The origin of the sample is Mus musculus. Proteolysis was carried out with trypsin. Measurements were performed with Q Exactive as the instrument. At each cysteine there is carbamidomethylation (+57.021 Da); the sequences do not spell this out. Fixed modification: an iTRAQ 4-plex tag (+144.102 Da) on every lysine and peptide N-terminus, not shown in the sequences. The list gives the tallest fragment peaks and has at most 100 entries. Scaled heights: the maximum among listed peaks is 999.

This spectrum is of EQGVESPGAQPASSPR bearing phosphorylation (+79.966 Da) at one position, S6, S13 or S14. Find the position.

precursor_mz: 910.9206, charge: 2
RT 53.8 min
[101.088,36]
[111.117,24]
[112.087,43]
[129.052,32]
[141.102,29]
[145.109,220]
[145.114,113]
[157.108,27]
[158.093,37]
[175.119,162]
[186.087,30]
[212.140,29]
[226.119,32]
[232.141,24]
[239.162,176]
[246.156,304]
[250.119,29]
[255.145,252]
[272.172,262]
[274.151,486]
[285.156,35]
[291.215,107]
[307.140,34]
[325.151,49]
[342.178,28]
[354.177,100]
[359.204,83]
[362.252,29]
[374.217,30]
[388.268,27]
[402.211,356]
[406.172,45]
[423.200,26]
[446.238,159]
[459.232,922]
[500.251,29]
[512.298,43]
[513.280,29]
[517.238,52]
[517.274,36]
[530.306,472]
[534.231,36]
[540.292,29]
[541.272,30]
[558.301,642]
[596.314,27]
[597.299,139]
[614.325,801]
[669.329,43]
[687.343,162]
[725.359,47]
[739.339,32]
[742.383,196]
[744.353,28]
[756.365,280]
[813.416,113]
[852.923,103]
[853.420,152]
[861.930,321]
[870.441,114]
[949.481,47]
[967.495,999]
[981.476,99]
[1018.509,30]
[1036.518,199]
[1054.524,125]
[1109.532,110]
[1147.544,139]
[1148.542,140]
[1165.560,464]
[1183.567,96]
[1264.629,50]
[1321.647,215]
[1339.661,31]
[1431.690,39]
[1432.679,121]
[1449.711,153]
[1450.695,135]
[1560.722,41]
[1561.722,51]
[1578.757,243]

So it is S6: EQGVES[Phospho]PGAQPASSPR. Localization to S6 is in line with y6 at 614.325, y7 at 742.383 and y10 at 967.495; localization to S13 is not. y6 at 614.325, y7 at 742.383 and y10 at 967.495 can be explained by S6 but not by S14.

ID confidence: 99%
What each peak is: 175.119 (y1); 272.172 (y2); 359.204 (y3); 446.238 (y4); 517.274 (y5); 614.325 (y6); 742.383 (y7); 813.416 (y8); 870.441 (y9); 967.495 (y10); 274.151 (b1); 402.211 (b2); 459.232 (b3); 558.301 (b4); 687.343 (b5); 157.108 (y1-H2O); 158.093 (y1-NH3); 255.145 (y2-NH3); 342.178 (y3-NH3); 500.251 (y5-NH3); 596.314 (y6-H2O); 597.299 (y6-NH3); 725.359 (y7-NH3); 949.481 (y10-H2O); 1036.518 (y11-H3PO4); 1165.560 (y12-H3PO4); 1264.629 (y13-H3PO4); 1321.647 (y14-H3PO4); 1449.711 (y15-H3PO4); 540.292 (b4-H2O); 541.272 (b4-NH3); 669.329 (b5-H2O); 756.365 (b6-H3PO4); 853.420 (b7-H3PO4); 981.476 (b9-H3PO4); 1109.532 (b10-H3PO4); 246.156 (a1); 374.217 (a2); 530.306 (a4); 861.930 (p-H3PO4^2+); 186.087 (internal QG); 226.119 (internal QP); 285.156 (internal QGV); 354.177 (internal PGAQ); 112.087 (R-NH3 immonium); 145.109 (whole tag)